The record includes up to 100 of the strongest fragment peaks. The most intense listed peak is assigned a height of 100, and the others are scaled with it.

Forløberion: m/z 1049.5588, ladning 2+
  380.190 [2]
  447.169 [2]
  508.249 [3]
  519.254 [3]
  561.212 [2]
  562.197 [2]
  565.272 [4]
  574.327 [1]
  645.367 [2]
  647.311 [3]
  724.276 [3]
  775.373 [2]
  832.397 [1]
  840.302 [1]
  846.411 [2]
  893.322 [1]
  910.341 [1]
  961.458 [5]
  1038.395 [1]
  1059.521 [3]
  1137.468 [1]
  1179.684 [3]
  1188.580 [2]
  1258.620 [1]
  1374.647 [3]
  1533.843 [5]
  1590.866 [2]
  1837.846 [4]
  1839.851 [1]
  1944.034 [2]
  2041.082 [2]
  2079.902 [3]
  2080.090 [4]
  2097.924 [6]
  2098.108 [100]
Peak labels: [(380.190, "b(5)"), (508.249, "b(6)"), (565.272, "b(7)"), (574.327, "y(6)"), (645.367, "y(7)"), (775.373, "b(9)"), (832.397, "b(10)"), (1179.684, "y(13)"), (1533.843, "y(17)"), (1590.866, "y(18)"), (1944.034, "y(22)"), (2041.082, "y(23)"), (2098.108, "prec")]
Best candidate: GPPGAQGPP(ox)GSPGPLGIAGLTGAR - 35% / something else - 65%
Neutral mass: 2097.103 Da

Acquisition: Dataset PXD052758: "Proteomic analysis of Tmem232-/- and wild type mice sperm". Species of origin: Mus musculus. Sample conditions: material: sperm from caudal epididymis; time: 8 weeks old; multiplexed genotypes: Tmem232 knockout and wild type. Proteolysis was carried out with trypsin. The spectra were recorded on timsTOF Pro. The peak lists were processed by MaxQuant, which moves fragments of known charge to their 1+ m/z.